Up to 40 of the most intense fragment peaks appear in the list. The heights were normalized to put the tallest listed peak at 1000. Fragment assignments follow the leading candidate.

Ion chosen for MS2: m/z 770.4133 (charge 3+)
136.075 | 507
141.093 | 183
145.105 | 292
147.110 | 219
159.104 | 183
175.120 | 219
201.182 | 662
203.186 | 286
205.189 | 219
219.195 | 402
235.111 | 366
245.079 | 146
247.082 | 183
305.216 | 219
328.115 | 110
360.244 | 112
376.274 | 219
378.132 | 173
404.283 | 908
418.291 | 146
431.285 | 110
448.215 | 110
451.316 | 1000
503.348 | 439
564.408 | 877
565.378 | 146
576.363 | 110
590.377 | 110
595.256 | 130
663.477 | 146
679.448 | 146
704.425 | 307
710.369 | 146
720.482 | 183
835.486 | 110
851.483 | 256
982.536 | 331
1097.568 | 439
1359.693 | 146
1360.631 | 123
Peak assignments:
451.316,y1 +K(itraq8)
564.408,y2 +L
663.477,y3 +V
720.482,y4 +G
404.283,b1 +(itraq8)-V
503.348,b2 +V
590.377,b3 +S
704.425,b4 +N
851.483,b5 +F
982.536,b6 +M
1097.568,b7 +D
245.079,int(DE)
378.132,int(DFD)
305.216,cleaved tag
First choice: (itraq8)-VVSNFMDFDETGVLK(itraq8) - 99%
Mods: an iTRAQ 8-plex tag on the N-terminus and an iTRAQ 8-plex tag on K15
Error: -2.3 ppm
Intensity explained: 50%
Bond coverage: 11 of 14
Protein match: Cytosolic 5'-nucleotidase 3A (NT5C3A, Q9H0P0)
Position in protein: 226-240
Precursor neutral mass: 2308.218 Da

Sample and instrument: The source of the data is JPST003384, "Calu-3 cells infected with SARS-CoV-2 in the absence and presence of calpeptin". Species sampled: Homo sapiens. Sample conditions: strain: Calu-3; material: cells. The protease here was trypsin. The instrument used was TripleTOF 5600.